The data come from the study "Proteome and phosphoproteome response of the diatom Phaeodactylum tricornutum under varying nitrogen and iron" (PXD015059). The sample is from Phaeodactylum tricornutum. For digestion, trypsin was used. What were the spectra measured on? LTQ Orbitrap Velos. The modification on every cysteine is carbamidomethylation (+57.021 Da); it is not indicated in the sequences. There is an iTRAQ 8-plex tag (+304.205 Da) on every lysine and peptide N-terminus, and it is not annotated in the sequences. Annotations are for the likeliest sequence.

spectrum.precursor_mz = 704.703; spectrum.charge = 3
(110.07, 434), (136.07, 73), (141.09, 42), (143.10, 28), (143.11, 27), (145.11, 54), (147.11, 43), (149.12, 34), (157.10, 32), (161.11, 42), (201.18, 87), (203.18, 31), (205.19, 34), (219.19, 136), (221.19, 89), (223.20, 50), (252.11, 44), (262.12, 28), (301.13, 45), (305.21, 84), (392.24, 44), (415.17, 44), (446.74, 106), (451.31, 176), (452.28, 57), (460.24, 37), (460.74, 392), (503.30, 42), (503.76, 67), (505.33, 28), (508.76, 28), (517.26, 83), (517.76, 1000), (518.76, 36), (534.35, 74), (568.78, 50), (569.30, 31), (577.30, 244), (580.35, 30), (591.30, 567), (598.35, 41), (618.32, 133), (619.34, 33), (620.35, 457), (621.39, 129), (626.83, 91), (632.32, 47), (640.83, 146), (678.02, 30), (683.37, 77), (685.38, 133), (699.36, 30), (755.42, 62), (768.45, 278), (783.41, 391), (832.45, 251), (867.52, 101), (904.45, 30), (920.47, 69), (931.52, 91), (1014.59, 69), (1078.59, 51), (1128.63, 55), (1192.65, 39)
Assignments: [(451.31, "y1 +K"), (598.35, "y2 +M[Oxidation]"), (685.38, "y3 +S"), (832.45, "y4 +F"), (931.52, "y5 +V"), (1078.59, "y6 +F"), (1192.65, "y7 +N"), (392.24, "b1 +S"), (505.33, "b2 +L"), (620.35, "b3 +D"), (783.41, "b4 +Y"), (920.47, "b5 +H"), (460.74, "b5²⁺"), (517.76, "b6²⁺ +N"), (591.30, "b7²⁺ +F"), (640.83, "b8²⁺ +V"), (534.35, "y2-CH4SO"), (621.39, "y3-CH4SO"), (768.45, "y4-CH4SO"), (867.52, "y5-CH4SO"), (1014.59, "y6-CH4SO"), (1128.63, "y7-CH4SO"), (508.76, "b6-H2O²⁺"), (632.32, "b8-NH3²⁺"), (755.42, "a4"), (683.37, "p-CH4SO³⁺"), (252.11, "internal HN"), (262.12, "internal NF"), (301.13, "internal YH"), (415.17, "internal YHN"), (110.07, "immonium H"), (136.07, "immonium Y")]
Top hit: SLDYHNFVFSM[Oxidation]K
Probability: 99%
Modified residues: oxidation on M11
Share of listed intensity explained: 74%
Bonds covered: 11 of 11
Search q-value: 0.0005
Measured neutral mass: 2111.087 Da